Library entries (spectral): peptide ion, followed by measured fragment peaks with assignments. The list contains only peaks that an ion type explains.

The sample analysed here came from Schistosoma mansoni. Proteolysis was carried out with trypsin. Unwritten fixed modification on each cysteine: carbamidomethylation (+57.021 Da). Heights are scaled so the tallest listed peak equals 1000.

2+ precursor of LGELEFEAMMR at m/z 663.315
102.055 → 271 imm. E
120.081 → 311 imm. F
143.118 → 76 a2+
171.113 → 321 b2+
175.119 → 172 y1+
187.071 → 109 internal-GE
215.139 → 81 internal-EL-CO
225.123 → 41 internal-EL-H2O
243.134 → 121 internal-EL
249.124 → 27 internal-EF-CO
272.160 → 53 a3+
277.118 → 36 internal-EF
289.133 → 47 y2-NH3+
300.155 → 443 b3+
306.159 → 83 y2+
348.155 → 22 internal-FEA
413.238 → 24 b4+
420.174 → 14 y3-NH3+
429.197 → 37 internal-GELE
437.201 → 76 y3+
491.206 → 19 y4-NH3+
508.236 → 294 y4+
637.280 → 289 y5+
784.347 → 926 y6+
895.378 → 120 y7-H2O+
913.388 → 1000 y7+
1026.474 → 504 y8+
1155.517 → 68 y9+
1212.539 → 397 y10+
ID confidence: 99%

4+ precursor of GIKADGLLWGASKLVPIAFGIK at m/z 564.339
159.092 → 527 imm. W
171.113 → 30 b2+
183.149 → 137 internal-PI-CO
198.124 → 21 internal-SK-H2O
211.145 → 34 internal-PI
216.134 → 92 internal-SK
242.187 → 22 y2-H2O+
244.108 → 18 internal-WG
276.133 → 27 internal-AFG
282.181 → 49 b3-NH3+
286.140 → 18 internal-DGL
300.171 → 28 internal-LW
315.146 → 25 internal-WGA
315.166 → 17 internal-KAD
317.219 → 107 y3+
344.194 → 21 internal-GASK
370.245 → 35 b4+
457.278 → 72 a5+
464.287 → 140 y4+
485.272 → 267 b5+
535.323 → 283 y5+
542.295 → 34 b6+
648.408 → 105 y6+
655.378 → 262 b7+
745.460 → 1000 y7+
768.459 → 173 b8+
844.525 → 192 y8+
957.611 → 185 y9+
ID confidence: 99%

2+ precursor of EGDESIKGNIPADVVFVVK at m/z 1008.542
147.113 → 495 y1+
246.180 → 366 y2+
284.088 → 191 b3-H2O+
284.123 → 928 internal-PAD
302.097 → 143 b3+
332.108 → 131 internal-DES
345.249 → 177 y3+
346.212 → 150 internal-VVF
383.190 → 404 internal-PADV
413.128 → 127 b4-H2O+
413.249 → 223 internal-IKGN
482.263 → 289 internal-PADVV
492.316 → 259 y4+
500.161 → 180 b5-H2O+
518.172 → 101 b5+
591.385 → 132 y5+
629.328 → 347 internal-PADVVF
930.410 → 132 b9+
973.578 → 333 y9+
1043.492 → 846 b10+
1257.713 → 225 y12+
1326.615 → 1000 b13+
ID confidence: 90%